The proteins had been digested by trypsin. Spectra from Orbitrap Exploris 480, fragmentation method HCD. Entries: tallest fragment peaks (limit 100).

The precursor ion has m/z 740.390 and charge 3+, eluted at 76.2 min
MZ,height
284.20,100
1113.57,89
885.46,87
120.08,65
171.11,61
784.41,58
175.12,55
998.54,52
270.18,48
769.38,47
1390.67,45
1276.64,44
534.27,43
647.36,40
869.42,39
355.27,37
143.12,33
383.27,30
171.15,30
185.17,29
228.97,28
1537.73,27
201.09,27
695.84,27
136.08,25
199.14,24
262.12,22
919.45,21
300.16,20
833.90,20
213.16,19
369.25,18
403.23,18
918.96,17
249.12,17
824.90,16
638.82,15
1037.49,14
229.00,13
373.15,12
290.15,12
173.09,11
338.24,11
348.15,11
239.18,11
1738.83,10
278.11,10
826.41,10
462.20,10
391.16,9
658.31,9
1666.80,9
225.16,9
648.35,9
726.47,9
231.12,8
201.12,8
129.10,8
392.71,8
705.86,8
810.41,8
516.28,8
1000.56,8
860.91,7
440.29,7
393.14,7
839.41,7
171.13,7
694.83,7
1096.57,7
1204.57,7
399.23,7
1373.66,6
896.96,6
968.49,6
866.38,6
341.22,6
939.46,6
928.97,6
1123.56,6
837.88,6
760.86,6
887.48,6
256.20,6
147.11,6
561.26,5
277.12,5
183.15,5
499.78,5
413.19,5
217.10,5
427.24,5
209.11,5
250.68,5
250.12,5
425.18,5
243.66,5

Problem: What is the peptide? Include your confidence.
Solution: {"LGIVVAEFNYDITHLMLDR": "99%"}

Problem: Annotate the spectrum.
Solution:
- y1, 175.12
- y2, 290.15
- y3, 403.23
- y4, 534.27
- y5, 647.36
- y6, 784.41
- y6 2+, 392.71
- y7, 885.46
- y8, 998.54
- y8 2+, 499.78
- y9, 1113.57
- y10, 1276.64
- y10 2+, 638.82
- y11, 1390.67
- y11 2+, 695.84
- y12, 1537.73
- y12 2+, 769.38
- y13, 1666.80
- y13 2+, 833.90
- y14 2+, 869.42
- y15 2+, 918.96
- y16 2+, 968.49
- b2, 171.11
- b3, 284.20
- b4, 383.27
- y11-NH3, 1373.66
- y12-NH3 2+, 760.86
- y13-H2O 2+, 824.90
- y14-NH3 2+, 860.91
- a2, 143.12
- a3, 256.20
- a4, 355.27
- internal VV-CO, 171.15
- internal AE-CO, 173.09
- internal IV-CO, 185.17
- internal VV, 199.14
- internal AE, 201.09
- internal IV, 213.16
- internal EF-CO, 249.12
- internal NY-CO, 250.12
- internal FN, 262.12
- internal GIV, 270.18
- internal EF, 277.12
- internal NY, 278.11
- internal VAE, 300.16
- internal AEF, 348.15
- internal GIVV, 369.25
- internal EFN-H2O, 373.15
- internal EFN, 391.16
- internal NYD, 393.14
- internal VVAE, 399.23
- internal FNY, 425.18
- internal AEFN, 462.20
- imm(F), 120.08
- imm(Y), 136.08

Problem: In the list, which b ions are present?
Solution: b2, b3 and b4.

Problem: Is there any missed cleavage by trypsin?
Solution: No missed cleavages.

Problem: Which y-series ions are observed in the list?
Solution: y1, y2, y3, y4, y5, y6, y7, y8, y9, y10, y11, y12, y13, y14, y15 and y16.

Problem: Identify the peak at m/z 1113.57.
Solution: The ion at m/z 1113.57 is y9, corresponding to the last 9 residues (DITHLMLDR), charge 1+.